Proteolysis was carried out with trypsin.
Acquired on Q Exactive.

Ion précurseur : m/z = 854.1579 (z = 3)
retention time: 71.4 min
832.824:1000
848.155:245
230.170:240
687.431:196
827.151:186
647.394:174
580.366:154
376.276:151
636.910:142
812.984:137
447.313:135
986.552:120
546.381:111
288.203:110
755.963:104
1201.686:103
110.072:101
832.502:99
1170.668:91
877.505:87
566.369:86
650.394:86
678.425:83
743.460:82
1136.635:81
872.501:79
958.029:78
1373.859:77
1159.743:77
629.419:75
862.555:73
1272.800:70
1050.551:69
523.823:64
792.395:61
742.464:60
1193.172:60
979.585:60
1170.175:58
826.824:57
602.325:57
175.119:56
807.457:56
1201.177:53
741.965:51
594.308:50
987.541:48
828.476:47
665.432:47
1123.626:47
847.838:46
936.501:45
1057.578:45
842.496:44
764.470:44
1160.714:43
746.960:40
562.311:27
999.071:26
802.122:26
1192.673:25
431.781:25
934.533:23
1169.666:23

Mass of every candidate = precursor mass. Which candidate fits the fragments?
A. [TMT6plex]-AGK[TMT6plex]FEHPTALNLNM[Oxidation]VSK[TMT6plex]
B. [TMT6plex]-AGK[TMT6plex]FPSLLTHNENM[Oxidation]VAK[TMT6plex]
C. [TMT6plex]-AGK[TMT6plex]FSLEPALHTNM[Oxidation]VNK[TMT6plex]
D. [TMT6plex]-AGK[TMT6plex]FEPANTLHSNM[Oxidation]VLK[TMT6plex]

B, peptide [TMT6plex]-AGK[TMT6plex]FPSLLTHNENM[Oxidation]VAK[TMT6plex].

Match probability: 99%
Peak annotations: imm. H at 110.072, tag ion at 230.170, y1 at 376.276, b4(2+) at 431.781, y2 at 447.313, b6(2+) at 523.823, y3 at 546.381, y8-CH4SO(2+) at 562.311, b7(2+) at 580.366, y8(2+) at 594.308, y4-CH4SO at 629.419, b8(2+) at 636.910, b9-H2O(2+) at 678.425, b9(2+) at 687.431, y5-CH4SO at 743.460, b10-H2O(2+) at 746.960, b10(2+) at 755.963, y5 at 807.457, b11(2+) at 812.984, precursor-CH4SO(3+) at 832.824, precursor-H2O(3+) at 848.155, b4 at 862.555, y6-CH4SO at 872.501, b12(2+) at 877.505, b13(2+) at 934.533, y6 at 936.501, y7-CH4SO at 986.552, y7 at 1050.551, b15(2+) at 1057.578, b8 at 1272.800, b9 at 1373.859